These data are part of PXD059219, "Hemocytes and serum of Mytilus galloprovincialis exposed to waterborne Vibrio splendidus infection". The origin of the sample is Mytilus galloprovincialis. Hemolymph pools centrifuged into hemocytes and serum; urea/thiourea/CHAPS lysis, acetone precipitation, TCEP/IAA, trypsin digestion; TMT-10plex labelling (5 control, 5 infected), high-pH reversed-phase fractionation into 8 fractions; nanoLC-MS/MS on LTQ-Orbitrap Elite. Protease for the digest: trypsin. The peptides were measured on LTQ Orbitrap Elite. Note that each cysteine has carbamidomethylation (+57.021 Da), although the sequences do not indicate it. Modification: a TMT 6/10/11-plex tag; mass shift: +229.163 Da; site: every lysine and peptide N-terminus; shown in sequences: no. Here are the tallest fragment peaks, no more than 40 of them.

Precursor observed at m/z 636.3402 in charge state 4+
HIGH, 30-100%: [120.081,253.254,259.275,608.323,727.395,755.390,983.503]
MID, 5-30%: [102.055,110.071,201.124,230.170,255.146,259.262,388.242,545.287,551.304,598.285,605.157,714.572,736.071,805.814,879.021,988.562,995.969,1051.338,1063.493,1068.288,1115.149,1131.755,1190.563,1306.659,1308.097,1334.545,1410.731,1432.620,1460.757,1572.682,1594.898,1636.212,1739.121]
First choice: GTYGFVEVIKDNSEICPR (prob. 90%)
Modifications: only the fixed ones | Backbone bonds with an ion: 7 of 17 | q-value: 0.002 | Organism: Mytilus galloprovincialis | Neutral mass: 2541.332 Da | Stretches of unproven order: G1-T2, V6-E7, I9-E14, I15-R18
Interpreted peaks:
545.287  y4
1460.757  y10
388.242  b2
551.304  b3
608.323  b4
755.390  b5
983.503  b7
255.146  y2-NH3
727.395  a5
102.055  imm(E)
120.081  imm(F)
230.170  cleaved tag